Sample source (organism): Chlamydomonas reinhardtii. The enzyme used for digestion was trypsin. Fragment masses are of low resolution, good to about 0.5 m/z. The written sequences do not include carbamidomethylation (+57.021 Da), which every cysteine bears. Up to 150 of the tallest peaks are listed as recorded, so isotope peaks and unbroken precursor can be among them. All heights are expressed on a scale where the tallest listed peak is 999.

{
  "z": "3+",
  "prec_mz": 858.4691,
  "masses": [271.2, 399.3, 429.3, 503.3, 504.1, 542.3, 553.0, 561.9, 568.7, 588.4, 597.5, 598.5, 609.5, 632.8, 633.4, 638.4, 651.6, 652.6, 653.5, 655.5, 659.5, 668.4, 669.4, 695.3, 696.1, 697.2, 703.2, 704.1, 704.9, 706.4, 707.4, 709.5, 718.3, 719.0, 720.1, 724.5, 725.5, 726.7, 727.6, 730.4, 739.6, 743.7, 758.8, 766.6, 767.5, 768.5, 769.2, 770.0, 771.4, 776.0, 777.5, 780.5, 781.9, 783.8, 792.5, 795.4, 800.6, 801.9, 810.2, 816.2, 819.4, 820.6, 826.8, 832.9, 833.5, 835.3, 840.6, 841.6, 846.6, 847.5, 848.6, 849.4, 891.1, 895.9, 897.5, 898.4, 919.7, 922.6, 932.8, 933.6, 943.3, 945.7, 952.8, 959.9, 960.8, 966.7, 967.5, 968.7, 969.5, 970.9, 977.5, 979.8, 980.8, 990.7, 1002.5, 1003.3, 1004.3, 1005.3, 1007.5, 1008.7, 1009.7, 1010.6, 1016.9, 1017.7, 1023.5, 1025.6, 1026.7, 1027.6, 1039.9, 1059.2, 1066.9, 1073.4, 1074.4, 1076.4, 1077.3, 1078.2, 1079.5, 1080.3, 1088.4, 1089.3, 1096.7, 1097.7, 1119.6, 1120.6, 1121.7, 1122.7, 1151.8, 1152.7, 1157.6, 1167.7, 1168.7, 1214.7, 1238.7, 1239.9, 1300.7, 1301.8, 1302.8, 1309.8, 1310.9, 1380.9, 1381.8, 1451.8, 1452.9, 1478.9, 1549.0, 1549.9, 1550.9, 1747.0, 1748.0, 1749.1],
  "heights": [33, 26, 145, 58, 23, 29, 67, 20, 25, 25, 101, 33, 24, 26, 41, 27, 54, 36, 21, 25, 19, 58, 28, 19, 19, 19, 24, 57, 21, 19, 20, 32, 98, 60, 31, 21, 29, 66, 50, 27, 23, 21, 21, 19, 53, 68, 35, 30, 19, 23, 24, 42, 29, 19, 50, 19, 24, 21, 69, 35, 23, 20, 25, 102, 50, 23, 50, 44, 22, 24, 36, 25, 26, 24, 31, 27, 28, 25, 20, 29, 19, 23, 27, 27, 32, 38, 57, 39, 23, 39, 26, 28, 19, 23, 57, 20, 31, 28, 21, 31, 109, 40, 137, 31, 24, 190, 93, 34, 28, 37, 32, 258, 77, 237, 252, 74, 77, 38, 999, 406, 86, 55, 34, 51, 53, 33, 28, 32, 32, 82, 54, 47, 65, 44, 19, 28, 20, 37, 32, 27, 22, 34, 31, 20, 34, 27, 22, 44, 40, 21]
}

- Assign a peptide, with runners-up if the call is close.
  - AGAAKPAAAAAATVAAAAAAPKEEIPANK [very high, 99%]

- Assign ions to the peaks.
  271.2 (b4); 399.3 (b5); 429.3 (y4); 542.3 (y5); 597.5 (b15++); 638.4 (b8); 668.4 (b17++); 709.5 (b9); 718.3 (y15-NH3++); 776.0 (y16++); 780.5 (b10); 833.5 (b11-H2O); 897.5 (y19++); 922.6 (b12); 1016.9 (b24++); 1025.6 (y9); 1026.7 (y9 isotope); 1073.4 (b25++); 1088.4 (y24++); 1096.7 (y10); 1097.7 (y10 isotope); 1121.7 (b26++); 1167.7 (y11); 1168.7 (y11 isotope); 1238.7 (y12); 1239.9 (y12 isotope); 1309.8 (y13); 1310.9 (y13 isotope); 1451.8 (y15); 1452.9 (y15 isotope)

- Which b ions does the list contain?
  b4, b5, b8, b9, b10, b12, b15, b17, b24, b25 and b26.

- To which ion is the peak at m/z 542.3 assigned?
  The signal at m/z 542.3 is annotated y5: the last 5 residues (IPANK), charge 1+.